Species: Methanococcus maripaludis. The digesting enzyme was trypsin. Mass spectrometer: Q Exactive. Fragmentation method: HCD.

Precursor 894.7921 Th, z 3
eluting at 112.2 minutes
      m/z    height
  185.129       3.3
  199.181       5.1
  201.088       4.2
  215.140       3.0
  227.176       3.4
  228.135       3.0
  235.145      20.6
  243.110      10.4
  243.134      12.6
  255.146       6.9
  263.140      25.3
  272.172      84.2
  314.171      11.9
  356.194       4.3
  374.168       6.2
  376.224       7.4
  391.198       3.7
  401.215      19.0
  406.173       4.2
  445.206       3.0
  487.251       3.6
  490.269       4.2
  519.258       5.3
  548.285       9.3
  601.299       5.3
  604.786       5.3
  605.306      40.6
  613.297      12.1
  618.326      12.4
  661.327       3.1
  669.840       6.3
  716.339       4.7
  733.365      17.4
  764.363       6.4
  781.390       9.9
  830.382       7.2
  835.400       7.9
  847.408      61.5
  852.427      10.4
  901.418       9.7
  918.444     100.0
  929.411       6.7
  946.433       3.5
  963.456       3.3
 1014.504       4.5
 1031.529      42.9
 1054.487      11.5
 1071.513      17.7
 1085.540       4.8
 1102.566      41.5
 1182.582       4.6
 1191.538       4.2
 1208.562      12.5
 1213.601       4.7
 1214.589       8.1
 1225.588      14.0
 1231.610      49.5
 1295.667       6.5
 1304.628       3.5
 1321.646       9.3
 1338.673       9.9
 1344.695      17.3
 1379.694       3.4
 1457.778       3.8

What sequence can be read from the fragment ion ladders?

The precursor at m/z 894.7921 with charge 3+ has a neutral mass of 2681.354 Da.

y series (read from the C-terminus; start 19.018, water plus a proton):
y2 272.172: +253.154 = possibly P + R (order not shown)
y3 401.215: +129.043 = E
y4 548.285: +147.070 = F
y5 605.306: +57.021 = G
y6 733.365: +128.059 = Q
y7 847.408: +114.043 = N
y8 918.444: +71.036 = A
y9 1031.529: +113.085 = L/I
y10 1102.566: +71.037 = A
y11 1231.610: +129.044 = E
y12 1344.695: +113.085 = L/I
y13 1457.778: +113.083 = L/I
Interval from the last y ion to the full peptide (MH+): 1224.58 = a gap, left open

b ladder (N-terminus first), start = proton (1.007):
b2 263.140: +262.133 = possibly V + Y (order not shown)
b3 376.224: +113.084 = L/I
b4 490.269: +114.045 = N
b5 618.326: +128.057 = Q
b6 781.390: +163.064 = Y
b7 852.427: +71.037 = A
b9 1054.487: +202.060 = possibly A + M, or D + S (order not shown)
b10 1225.588: +171.101 = K(+43.01)
b11 1338.673: +113.085 = L/I

Partial sequence: <gap 262.133>LNQYA<gap 202.060>K(carb)LLEALANQGFE<gap 253.154>. Leu and Ile weigh the same, so both are written L.

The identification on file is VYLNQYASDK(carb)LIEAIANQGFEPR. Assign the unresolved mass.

- VY: calculated 262.132, observed 262.133
- SD: calculated 202.059, observed 202.060
- PR: calculated 253.154, observed 253.154
The peptide's calculated mass is 2681.345 Da.

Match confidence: good, 90%
Peak assignments: int. AI at 185.129, int. LI-28 at 199.181, int. EA at 201.088, int. IE-28 at 215.140, int. LI at 227.176, int. LN at 228.135, a2 at 235.145, int. NQ at 243.110, int. IE at 243.134, y2-17 at 255.146, b2 at 263.140, y2 at 272.172, int. IEA at 314.171, int. LNQ at 356.194, int. SDK(carb) at 374.168, b3 at 376.224, int. YLN at 391.198, y3 at 401.215, int. NQY at 406.173, int. ASDK(carb) at 445.206, int. SDK(carb)L at 487.251, b4 at 490.269, int. YLNQ at 519.258, y4 at 548.285, b5-17 at 601.299, b10-17^2+ at 604.786, y5 at 605.306, b10^2+ at 613.297, b5 at 618.326, b11-17^2+ at 661.327, b11^2+ at 669.840, y6-17 at 716.339, y6 at 733.365, b6-17 at 764.363, b6 at 781.390, y7-17 at 830.382, b7-17 at 835.400, y7 at 847.408, b7 at 852.427, y8-17 at 901.418, y8 at 918.444, y9-17 at 1014.504, y9 at 1031.529, b9 at 1054.487, y10-17 at 1085.540, y10 at 1102.566, b10-17 at 1208.562, y11-18 at 1213.601, y11-17 at 1214.589, b10 at 1225.588, y11 at 1231.610, b11-17 at 1321.646, b11 at 1338.673, y12 at 1344.695, y13 at 1457.778